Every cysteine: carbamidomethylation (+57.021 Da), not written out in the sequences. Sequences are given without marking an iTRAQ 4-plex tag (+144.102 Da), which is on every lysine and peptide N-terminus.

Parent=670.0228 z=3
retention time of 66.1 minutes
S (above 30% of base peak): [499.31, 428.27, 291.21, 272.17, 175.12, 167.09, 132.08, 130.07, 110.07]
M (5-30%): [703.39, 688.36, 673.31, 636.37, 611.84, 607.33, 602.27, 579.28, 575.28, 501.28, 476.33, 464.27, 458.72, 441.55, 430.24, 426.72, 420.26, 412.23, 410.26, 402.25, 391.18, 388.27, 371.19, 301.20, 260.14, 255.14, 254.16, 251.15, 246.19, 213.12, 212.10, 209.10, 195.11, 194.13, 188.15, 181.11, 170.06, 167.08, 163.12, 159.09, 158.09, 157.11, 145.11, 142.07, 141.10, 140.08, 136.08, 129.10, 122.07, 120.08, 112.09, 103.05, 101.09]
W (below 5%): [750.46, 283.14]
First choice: DMPNALSALSDLHAHK, 99%
Mods: only the fixed ones
Molecular formula: C81[13C]6H142N24[15N]2O26S
Matched intensity: 35%
Protein match: Hemoglobin subunit alpha (HBA1, P69905)
Residues: 76-91
Organism: Homo sapiens
Precursor neutral mass: 2007.047 Da
Peptide ends: one end was not made by the enzyme
Order not shown by the fragments: P3-N4, S7-L12
Labelled peaks: 291.21 (y1), 428.27 (y2), 499.31 (y3), 110.07 (Imm-H), 145.11 (tag ion), 673.31 (b5), 260.14 (b1), 602.27 (b4), 410.26 (y2-H2O), 636.37 (y4), 391.18 (b2), 611.84 (y10²⁺), 283.14 (internal PNA)

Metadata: The sample was prepared from Homo sapiens. Sample conditions: material: brain vessel tissue; groups in itraq mix: control and three intracranial aneurysm subgroups (pooled). enzyme=trypsin. Instrument: LTQ Orbitrap, HCD.